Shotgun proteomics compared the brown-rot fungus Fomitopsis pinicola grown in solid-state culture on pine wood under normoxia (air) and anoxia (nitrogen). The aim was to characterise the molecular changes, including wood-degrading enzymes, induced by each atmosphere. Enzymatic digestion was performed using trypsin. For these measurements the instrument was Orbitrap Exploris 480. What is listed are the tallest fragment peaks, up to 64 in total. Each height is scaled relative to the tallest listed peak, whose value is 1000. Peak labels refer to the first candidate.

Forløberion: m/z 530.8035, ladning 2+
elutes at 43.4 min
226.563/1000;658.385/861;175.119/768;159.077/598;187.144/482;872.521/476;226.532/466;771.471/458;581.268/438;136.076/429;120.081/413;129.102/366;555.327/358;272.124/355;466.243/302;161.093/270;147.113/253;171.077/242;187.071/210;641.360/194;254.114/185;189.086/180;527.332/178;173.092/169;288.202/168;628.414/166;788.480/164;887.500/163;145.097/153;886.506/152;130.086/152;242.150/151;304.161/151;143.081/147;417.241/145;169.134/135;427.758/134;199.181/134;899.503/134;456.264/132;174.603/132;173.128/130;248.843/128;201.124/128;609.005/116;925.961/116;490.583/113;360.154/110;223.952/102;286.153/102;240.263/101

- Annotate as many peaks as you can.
  161.09 -> a2, 171.08 -> b2-H2O, 175.12 -> y1, 189.09 -> b2, 272.12 -> b3-H2O, 286.15 -> y2-H2O, 304.16 -> y2, 417.24 -> y3, 427.76 -> y7-H2O++, 641.36 -> y5-NH3, 658.39 -> y5, 771.47 -> y6, 872.52 -> y7

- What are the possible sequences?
  STTIQLIER
Assignment confidence: near certain, 99%
Close rivals: n/a

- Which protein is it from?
  Ste6-like protein (DAEQUDRAFT_808088, A0A165TTC9, Daedalea quercina), residues 1122 to 1130 (other genes whose proteins hold it: 1).